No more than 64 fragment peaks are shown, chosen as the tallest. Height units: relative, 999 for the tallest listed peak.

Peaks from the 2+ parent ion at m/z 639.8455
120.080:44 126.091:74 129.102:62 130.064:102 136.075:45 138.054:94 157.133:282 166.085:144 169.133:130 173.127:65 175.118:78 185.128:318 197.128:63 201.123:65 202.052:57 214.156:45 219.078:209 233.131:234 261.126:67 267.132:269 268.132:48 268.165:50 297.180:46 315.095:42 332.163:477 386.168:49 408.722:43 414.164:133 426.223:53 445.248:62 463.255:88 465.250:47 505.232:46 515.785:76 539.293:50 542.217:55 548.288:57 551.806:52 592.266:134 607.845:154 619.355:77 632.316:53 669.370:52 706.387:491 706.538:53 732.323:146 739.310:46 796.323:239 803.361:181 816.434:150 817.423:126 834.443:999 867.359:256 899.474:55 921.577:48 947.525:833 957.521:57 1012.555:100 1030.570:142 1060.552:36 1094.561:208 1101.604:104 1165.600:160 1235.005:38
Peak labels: 166.09 -> y1, 267.13 -> y2, 463.26 -> y4, 619.36 -> y5, 706.39 -> y6, 834.44 -> y7, 947.53 -> y8, 1094.56 -> y9, 1165.60 -> y10, 185.13 -> b2, 332.16 -> b3, 445.25 -> b4, 816.43 -> b7, 408.72 -> b7 2+, 1012.56 -> b9, 817.42 -> y7-NH3, 1030.57 -> y9-CH4SO, 1101.60 -> y10-CH4SO, 268.17 -> b3-CH4SO, 157.13 -> a2, 607.85 -> prec-CH4SO 2+, 169.13 -> internal PV-CO, 173.13 -> internal VT-CO, 197.13 -> internal PV, 201.12 -> internal VT, 219.08 -> internal AM[Oxidation], 233.13 -> internal M[Oxidation]I-CO, 261.13 -> internal M[Oxidation]I, 120.08 -> imm. F
ID: IAM[Oxidation]IQSRPVTF
Match probability: 0.99
Precursor error: -2.9 ppm
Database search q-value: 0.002
From protein: Vitellogenin-6 (vit-6, P18948)
Protein's organism: Caenorhabditis elegans
Precursor neutral mass: 1277.676 Da
Peptide ends: one end was not made by the enzyme
Order not fixed by the main ion series: P8-V9

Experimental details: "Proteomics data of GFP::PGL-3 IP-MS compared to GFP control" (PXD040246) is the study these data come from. Sampled organism(s): Caenorhabditis elegans. Sample details: material: embryos; treatment: heat stress (26 °C); extract: GFP-Trap immunoprecipitation. The digestion used trypsin. Measured on Orbitrap Exploris 480 (HCD).